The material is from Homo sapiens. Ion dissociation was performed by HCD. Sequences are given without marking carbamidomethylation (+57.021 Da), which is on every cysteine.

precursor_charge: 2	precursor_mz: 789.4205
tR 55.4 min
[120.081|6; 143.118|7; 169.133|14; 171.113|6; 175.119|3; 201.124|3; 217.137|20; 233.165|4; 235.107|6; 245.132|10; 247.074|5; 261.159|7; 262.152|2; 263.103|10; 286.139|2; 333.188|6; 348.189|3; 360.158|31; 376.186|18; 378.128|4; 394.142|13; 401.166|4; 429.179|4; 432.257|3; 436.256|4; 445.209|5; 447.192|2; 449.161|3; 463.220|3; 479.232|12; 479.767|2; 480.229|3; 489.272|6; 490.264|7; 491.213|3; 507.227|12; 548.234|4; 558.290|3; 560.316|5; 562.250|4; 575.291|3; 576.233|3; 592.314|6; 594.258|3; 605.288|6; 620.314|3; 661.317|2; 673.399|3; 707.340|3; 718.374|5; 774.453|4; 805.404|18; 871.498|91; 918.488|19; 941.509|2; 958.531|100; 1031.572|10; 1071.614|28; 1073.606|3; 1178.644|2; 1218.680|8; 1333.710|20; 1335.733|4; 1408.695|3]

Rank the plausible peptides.
1. LMDFLSPTLQVASR 99%

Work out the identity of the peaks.
y1 175.119
y2 262.152
y3 333.188
y4 432.257
y5 560.316
y6 673.399
y7 774.453
y8 871.498
y8++ 436.256
y9 958.531
y9++ 479.767
y10 1071.614
y11 1218.680
y12 1333.710
b2 245.132
b3 360.158
b4 507.227
b5 620.314
b6 707.340
y9-NH3 941.509
a2 217.137
a4 479.232
a5 592.314
VA-CO internal 143.118
VA internal 171.113
LS internal 201.124
FL-CO internal 233.165
DF-CO internal 235.107
MD internal 247.074
FL internal 261.159
DF internal 263.103
SPT internal 286.139
FLS internal 348.189
DFL internal 376.186
MDF internal 394.142
DFLS internal 463.220
immonium F 120.081

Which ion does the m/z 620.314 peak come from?
That's b5 at m/z 620.314, in other words the first 5 residues (LMDFL), charge 1+.

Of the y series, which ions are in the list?
y1, y2, y3, y4, y5, y6, y7, y8, y9, y10, y11 and y12.